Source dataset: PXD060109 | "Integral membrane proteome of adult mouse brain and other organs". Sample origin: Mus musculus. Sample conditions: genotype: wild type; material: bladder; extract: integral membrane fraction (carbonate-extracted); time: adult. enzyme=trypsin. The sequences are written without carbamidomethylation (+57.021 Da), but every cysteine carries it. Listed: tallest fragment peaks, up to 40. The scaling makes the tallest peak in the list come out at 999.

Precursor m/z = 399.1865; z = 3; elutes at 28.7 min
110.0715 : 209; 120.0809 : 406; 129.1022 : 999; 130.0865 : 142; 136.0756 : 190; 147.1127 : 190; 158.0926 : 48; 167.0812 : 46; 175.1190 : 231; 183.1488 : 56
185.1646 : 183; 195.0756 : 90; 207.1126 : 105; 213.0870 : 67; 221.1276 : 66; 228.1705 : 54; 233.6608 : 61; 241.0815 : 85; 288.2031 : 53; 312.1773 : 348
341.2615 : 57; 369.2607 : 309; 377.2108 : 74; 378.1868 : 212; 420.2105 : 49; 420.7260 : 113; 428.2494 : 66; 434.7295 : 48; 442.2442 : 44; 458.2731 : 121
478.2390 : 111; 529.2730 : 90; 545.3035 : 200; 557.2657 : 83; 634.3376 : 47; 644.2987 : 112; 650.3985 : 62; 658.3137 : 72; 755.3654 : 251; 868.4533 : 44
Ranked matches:
1) (pyro)-QEDSGLRDHR, probability 99%
Modified residues: cyclisation to pyroglutamate on the N-terminus; Chemical formula: C47H74N18O19; Explained intensity: 23%; From protein: Lipid droplet-regulating VLDL assembly factor AUP1 (Aup1, P70295); Position in protein: 79-88; Observed mass: 1194.538 Da
Fragment assignments:
* 110.0715 = immonium H
* 158.0926 = y1-NH3
* 175.1190 = y1
* 213.0870 = a2
* 241.0815 = b2
* 312.1773 = y2
* 377.2108 = y6++
* 420.7260 = y7++
* 442.2442 = int(GLRD)
* 478.2390 = y8++